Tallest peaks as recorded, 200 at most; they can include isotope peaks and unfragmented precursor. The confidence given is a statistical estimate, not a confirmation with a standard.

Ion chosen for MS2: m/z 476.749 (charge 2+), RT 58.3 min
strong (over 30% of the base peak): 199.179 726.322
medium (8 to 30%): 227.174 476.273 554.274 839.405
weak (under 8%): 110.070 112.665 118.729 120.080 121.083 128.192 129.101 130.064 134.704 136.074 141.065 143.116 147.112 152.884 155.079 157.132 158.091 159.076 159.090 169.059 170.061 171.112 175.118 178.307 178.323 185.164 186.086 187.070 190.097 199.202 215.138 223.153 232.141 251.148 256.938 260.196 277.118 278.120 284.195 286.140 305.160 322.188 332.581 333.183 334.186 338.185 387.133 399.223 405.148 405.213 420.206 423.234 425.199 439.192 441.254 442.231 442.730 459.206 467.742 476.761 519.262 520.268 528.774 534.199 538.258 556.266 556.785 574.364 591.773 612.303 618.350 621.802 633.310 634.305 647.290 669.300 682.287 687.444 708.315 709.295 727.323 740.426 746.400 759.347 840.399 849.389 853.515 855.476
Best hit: LLGDMTFR
Probability: 99%
Molecular formula: C42H69N11O12S; Calculated monoisotopic mass: 951.4848 Da; Explained intensity: 74%; Backbone bonds with an ion: 7 of 7; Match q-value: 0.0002; Source protein: Proteophosphoglycan ppg4 (FGENESH: predicted gene_18.64, A0A0K3CS38); Residues: 330-337; Species: Rhodotorula toruloides; Order not shown by the fragments: none
Fragment ions: 726.32 is y6+, 199.18 is a2+, 839.41 is y7+, 554.27 is y4+, 227.17 is b2+, 669.30 is y5+, 120.08 is Imm-F, 423.23 is y3+, 175.12 is y1+, 420.21 is y7++, 727.32 is y6+ iso1, 284.20 is b3+, 708.32 is y6-H2O+, 322.19 is y2+, 467.74 is prec-H2O++, 305.16 is y2-NH3+, 709.30 is y6-NH3+, 171.11 is internal-LG, 143.12 is internal-LG-CO, 399.22 is b4+, 286.14 is internal-LGD, 158.09 is y1-NH3+

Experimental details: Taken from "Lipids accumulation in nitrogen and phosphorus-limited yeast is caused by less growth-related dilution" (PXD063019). Species listed for the study: Yarrowia lipolytica and Rhodotorula toruloides. The digestion used trypsin. The fragmentation method was HCD.